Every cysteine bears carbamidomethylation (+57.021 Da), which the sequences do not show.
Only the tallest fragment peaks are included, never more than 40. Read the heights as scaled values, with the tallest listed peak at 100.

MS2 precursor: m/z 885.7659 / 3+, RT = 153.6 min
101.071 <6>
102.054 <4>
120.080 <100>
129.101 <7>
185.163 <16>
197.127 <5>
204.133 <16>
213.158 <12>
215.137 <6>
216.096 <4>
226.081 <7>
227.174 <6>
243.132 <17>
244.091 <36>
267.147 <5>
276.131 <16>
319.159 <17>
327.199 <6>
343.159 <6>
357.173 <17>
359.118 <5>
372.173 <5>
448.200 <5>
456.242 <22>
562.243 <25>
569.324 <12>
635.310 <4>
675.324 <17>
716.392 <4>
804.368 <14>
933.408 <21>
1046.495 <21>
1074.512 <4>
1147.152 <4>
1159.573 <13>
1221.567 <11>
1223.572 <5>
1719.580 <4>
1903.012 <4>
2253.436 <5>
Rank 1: LVNEIFDAGDFFQILEEINEDGK - high
Modifications: none
Formula: C120H179N27O41
Mass error: +0.3 ppm
Matched intensity: 93%
Cleavages seen: 15 of 22
Protein match: BMA-TTLL-12 (Bma-ttll-12, A0A0K0J8I0)
Protein positions: 39-61
Neutral mass: 2654.276 Da
Marked peaks: Imm-Q = 101.071, Imm-E = 102.054, Imm-F = 120.080, y1-H2O = 129.101, a2 = 185.163, y2 = 204.133, b2 = 213.158, EI-CO internal = 215.137, NE-CO internal = 216.096, NE-H2O internal = 226.081, IL internal = 227.174, EI internal = 243.132, NE internal = 244.091, FQ internal = 276.131, y3 = 319.159, b3 = 327.199, VNE internal = 343.159, NEI internal = 357.173, NED internal = 359.118, LEE internal = 372.173, y4 = 448.200, b4 = 456.242, y5 = 562.243, b5 = 569.324, y11-H2O++ = 635.310, y6 = 675.324, b6 = 716.392, y7 = 804.368, y8 = 933.408, y9 = 1046.495, y10 = 1159.573, b11 = 1221.567

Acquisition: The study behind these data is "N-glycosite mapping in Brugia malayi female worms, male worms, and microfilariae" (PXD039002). This sample is of Brugia malayi origin. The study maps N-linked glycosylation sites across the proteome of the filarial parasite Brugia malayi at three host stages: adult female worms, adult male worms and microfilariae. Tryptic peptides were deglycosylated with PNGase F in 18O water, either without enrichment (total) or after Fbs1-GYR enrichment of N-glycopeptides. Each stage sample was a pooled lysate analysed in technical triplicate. Recorded for this sample: material: whole worms; time: adult female; treatment: PNGase F deglycosylation in 18O water; extract: total tryptic peptides (no enrichment). For digestion, trypsin was used. These are HCD spectra acquired on Q Exactive.